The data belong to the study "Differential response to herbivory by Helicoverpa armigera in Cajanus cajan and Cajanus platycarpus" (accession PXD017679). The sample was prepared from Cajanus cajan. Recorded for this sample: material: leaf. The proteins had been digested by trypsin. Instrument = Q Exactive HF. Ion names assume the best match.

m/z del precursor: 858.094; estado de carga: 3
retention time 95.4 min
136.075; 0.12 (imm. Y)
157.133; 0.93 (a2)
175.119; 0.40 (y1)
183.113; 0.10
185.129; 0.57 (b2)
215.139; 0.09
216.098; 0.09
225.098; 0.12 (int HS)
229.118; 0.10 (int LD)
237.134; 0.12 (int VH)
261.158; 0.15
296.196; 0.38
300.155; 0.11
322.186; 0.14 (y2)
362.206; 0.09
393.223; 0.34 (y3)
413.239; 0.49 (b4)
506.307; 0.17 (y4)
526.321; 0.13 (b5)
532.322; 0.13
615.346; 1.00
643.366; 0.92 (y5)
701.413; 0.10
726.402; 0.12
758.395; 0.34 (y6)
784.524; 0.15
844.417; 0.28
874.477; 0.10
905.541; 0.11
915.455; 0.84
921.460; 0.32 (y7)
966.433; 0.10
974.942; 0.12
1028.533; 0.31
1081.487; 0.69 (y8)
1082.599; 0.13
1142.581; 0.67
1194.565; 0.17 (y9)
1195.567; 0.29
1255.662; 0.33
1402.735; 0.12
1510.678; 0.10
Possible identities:
1) AILDLVHSVDNNSLC[Carbamidomethyl]YDHLAFR (99%)
Bonds covered: 12 of 21
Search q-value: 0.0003
Protein: 2-oxoadipate dioxygenase/decarboxylase (KK1_012090, A0A151TFJ7)
Protein positions: 95-116
Neutral mass: 2571.260 Da
Order not fixed by the main ion series: A1-I2, L3-D4, V6-S13
Probable co-eluting peptide: VTLFLNLANDPTIER/2 at m/z 858.47, with 615.35 -> y5, 844.42 -> y7, 915.46 -> y8, 1028.53 -> y9, 1142.58 -> y10, 1255.66 -> y11, 1402.74 -> y12